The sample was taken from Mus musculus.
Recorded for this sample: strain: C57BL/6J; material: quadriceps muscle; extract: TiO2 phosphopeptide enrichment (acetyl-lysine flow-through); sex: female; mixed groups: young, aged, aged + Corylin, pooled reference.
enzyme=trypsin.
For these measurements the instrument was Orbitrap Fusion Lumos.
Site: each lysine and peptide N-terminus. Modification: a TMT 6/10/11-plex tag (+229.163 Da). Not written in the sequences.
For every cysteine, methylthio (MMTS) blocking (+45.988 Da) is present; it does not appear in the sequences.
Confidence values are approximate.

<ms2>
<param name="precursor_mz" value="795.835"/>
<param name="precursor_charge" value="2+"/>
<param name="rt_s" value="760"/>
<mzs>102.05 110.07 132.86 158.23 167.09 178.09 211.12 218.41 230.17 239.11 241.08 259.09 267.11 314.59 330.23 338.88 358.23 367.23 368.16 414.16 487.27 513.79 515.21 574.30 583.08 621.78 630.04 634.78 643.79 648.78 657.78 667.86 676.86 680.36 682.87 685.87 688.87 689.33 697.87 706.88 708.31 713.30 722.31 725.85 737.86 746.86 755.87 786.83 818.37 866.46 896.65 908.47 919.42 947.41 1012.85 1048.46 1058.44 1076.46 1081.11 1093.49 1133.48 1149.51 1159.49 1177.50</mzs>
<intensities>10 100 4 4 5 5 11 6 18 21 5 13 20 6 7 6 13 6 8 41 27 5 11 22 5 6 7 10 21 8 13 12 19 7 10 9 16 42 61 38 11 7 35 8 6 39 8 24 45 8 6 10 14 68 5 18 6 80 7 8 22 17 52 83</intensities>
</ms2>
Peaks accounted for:
414.16: y(3) +HEE
515.21: y(4) +T
358.23: b(1) +Q
574.30: b(3) +TD
689.33: b(4) +D
818.37: b(5) +E
947.41: b(6) +E
1076.46: b(7) +E
1177.50: b(8) +T
657.78: b(9) 2+ +H
722.31: b(10) 2+ +E
259.09: y(2)-H2O
1058.44: b(7)-H2O
1159.49: b(8)-H2O
648.78: b(9)-H2O 2+
713.30: b(10)-H2O 2+
330.23: a(1)
919.42: a(6)
1048.46: a(7)
1149.51: a(8)
786.83: precursor-H2O 2+
211.12: int(TH-CO)
239.11: int(TH)
267.11: int(HE)
368.16: int(ETH)
102.05: immonium E
110.07: immonium H
230.17: cleaved tag
Match: QTDDEEETHEE
Est. probability: 99%
Mods: only the fixed ones | Source protein: KxDL motif-containing protein 1 (Kxd1, Q80XH1) | Species: Mus musculus | Neutral mass: 1589.655 Da | Stretches of unproven order: T2-D3